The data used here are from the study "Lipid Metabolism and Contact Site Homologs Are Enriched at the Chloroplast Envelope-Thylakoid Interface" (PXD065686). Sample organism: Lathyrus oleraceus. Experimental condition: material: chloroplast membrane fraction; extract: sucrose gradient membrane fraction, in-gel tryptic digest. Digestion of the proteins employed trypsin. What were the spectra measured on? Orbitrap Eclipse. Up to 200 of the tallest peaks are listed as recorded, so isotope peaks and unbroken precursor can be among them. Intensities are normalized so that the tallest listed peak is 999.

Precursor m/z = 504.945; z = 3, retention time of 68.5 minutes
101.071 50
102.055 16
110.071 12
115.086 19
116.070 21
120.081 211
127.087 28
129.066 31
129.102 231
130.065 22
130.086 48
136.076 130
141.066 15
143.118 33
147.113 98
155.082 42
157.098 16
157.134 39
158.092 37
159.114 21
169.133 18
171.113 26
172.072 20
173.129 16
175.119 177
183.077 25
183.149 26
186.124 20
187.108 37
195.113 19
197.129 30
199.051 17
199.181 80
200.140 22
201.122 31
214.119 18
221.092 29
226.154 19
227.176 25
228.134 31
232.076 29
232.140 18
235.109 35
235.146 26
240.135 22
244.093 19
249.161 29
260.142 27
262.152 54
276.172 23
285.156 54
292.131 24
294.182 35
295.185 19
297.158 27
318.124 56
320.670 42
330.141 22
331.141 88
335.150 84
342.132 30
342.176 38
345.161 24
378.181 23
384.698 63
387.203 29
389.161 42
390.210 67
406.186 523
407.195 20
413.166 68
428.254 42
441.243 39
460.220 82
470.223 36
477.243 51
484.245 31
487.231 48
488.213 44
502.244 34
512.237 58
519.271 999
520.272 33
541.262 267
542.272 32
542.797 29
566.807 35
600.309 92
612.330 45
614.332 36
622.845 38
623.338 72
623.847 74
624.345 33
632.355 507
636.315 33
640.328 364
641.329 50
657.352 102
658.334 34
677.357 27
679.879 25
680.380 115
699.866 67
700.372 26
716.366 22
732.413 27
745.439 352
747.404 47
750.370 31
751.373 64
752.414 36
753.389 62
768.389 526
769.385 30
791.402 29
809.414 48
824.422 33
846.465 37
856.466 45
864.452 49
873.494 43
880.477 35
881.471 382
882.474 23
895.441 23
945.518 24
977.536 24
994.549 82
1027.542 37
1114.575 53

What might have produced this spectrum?
KPDEAVQLLLAC(+57.02)R (secure, 99%)

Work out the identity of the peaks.
101.071: Q immonium
102.055: E immonium
143.118: AV-CO internal
158.092: y1-NH3
171.113: AV internal
175.119: y1
199.181: LL-CO internal
200.140: VQ-CO internal
226.154: b2
227.176: LL internal
228.134: VQ internal
232.076: AC(+57.02) internal
260.142: y4++
318.124: y2-NH3
320.670: b6++
335.150: y2
342.132: PDE internal
345.161: LAC(+57.02) internal
384.698: b7++
389.161: y3-NH3
406.186: y3
413.166: PDEA internal
441.243: b8++
470.223: b4
502.244: y4-NH3
512.237: PDEAV internal
519.271: y4
520.272: y4 13C
541.262: b5
632.355: y5
640.328: b6
641.329: b6 13C
745.439: y6
750.370: b7-H2O
768.389: b7
856.466: y7-NH3
864.452: b8-NH3
873.494: y7
881.471: b8
882.474: b8 13C
977.536: b9-NH3
994.549: b9